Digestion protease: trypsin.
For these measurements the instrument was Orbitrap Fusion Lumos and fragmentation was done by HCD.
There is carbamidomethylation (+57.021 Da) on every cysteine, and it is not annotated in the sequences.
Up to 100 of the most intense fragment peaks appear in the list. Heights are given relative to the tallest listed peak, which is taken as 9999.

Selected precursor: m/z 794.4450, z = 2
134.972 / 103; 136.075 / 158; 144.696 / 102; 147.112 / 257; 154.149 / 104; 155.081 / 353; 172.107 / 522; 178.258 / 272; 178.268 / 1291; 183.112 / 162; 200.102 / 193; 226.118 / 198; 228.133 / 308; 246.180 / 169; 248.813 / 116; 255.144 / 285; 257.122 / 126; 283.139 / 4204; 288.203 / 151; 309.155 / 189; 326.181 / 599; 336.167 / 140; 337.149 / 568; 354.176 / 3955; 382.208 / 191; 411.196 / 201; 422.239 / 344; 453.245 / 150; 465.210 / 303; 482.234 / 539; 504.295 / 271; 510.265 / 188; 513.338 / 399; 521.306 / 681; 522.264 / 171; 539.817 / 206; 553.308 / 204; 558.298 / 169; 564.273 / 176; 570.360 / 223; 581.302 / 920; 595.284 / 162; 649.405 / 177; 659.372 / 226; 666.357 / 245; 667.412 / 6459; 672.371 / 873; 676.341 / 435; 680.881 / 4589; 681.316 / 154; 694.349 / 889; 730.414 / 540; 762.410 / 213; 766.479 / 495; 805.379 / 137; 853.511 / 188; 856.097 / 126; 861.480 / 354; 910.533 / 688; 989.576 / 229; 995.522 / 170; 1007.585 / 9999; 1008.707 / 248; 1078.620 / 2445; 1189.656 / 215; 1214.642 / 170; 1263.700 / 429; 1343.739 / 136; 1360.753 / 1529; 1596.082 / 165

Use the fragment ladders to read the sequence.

Neutral precursor mass: 1586.875 Da, from m/z 794.4450 at charge 2+.

Series: y; read from: C-terminus; start: water plus a proton (19.018):
y1 147.112: +128.094 = K
y2 246.180: +99.068 = V
y 513.338: +267.158 = a stretch that the mass alone does not identify
y 570.360: +57.022 = G
y 667.412: +97.052 = P
y 766.479: +99.067 = V
y 853.511: +87.032 = S
y 910.533: +57.022 = G
y 1007.585: +97.052 = P
y 1078.620: +71.035 = A
y 1263.700: +185.080 = a gap that could be A + N, or G + Q
y 1360.753: +97.053 = P
From the last y ion up to MH+: 227.13 = a gap that could be A + R, or L/I + N, or Q + V

Beginning at a proton (1.007), read the b ions from the N-terminus:
b 228.133: +227.126 = a gap that could be A + R, or L/I + N, or Q + V
b 382.208: +154.075 = a gap that could be G + P
b 510.265: +128.057 = Q
b 581.302: +71.037 = A

Across the two ladders, b 382.208 to the complement of y 1263.700: 57.02 = G

These singly charged ions give only part of the sequence: [227.126]PGQAPGSVPG[267.158]VK.

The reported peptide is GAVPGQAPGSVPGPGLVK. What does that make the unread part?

- GAV: calculated 227.127, observed 227.126
- PGL: calculated 267.158, observed 267.158
Calculated mass 1586.878 Da; observed 1586.875 Da.

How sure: almost certain, 99%
Labelled peaks: 147.11 y1 | 155.08 internal PG | 172.11 internal QA-CO | 200.10 internal QA | 226.12 internal APG | 228.13 b3 | 246.18 y2 | 257.12 internal GQA | 283.14 internal PGQ | 309.16 internal PGPG | 354.18 internal PGQA | 382.21 b5 | 422.24 internal PGPGL | 504.30 y11^2 | 510.27 b6 | 513.34 y5 | 521.31 internal PGPGLV | 539.82 y12^2 | 553.31 a7 | 564.27 b7-NH3 | 570.36 y6 | 581.30 b7 | 667.41 y7 | 672.37 y15-NH3^2 | 680.88 y15^2 | 730.41 y16^2 | 766.48 y8 | 805.38 b10-NH3 | 853.51 y9 | 910.53 y10 | 989.58 y11-H2O | 1007.59 y11 | 1078.62 y12 | 1189.66 y13-NH3 | 1263.70 y14 | 1343.74 y15-NH3 | 1360.75 y15